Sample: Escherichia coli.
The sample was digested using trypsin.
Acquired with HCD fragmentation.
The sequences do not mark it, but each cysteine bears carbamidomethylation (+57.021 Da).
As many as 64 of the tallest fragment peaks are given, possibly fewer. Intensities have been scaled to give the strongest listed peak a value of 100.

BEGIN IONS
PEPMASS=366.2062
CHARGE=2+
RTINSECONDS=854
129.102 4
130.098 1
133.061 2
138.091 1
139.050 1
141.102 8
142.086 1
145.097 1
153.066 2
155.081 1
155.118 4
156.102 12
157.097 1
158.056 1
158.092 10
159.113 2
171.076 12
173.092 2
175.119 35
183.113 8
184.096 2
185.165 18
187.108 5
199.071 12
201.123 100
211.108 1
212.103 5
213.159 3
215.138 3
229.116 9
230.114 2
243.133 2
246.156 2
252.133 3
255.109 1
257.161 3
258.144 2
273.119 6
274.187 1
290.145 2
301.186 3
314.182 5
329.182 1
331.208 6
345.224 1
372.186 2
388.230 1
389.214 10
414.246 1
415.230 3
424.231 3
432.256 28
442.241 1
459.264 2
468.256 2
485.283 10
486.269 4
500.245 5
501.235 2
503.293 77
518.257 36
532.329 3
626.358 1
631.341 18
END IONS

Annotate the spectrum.
175.119: y1
274.187: y2
331.208: y3
432.256: y4
503.293: y5
229.116: b2
158.092: y1-17
257.161: y2-17
314.182: y3-17
414.246: y4-18
415.230: y4-17
485.283: y5-18
486.269: y5-17
211.108: b2-18
201.123: a2
129.102: internal GV-28
145.097: internal AT-28
155.081: internal AT-18
157.097: internal GV
173.092: internal AT
212.103: internal ATG-18
230.114: internal ATG
258.144: internal TGV
329.182: internal ATGV

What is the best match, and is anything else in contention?
DIATGVR [98%]

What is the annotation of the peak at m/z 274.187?
The ion y2 accounts for m/z 274.187: the last 2 residues (VR), charge 1+.

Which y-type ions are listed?
y1, y2, y3, y4 and y5.

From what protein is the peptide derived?
Biosynthetic arginine decarboxylase (speA, Q8XCX9), residues 282 to 288.

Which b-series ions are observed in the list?
b2.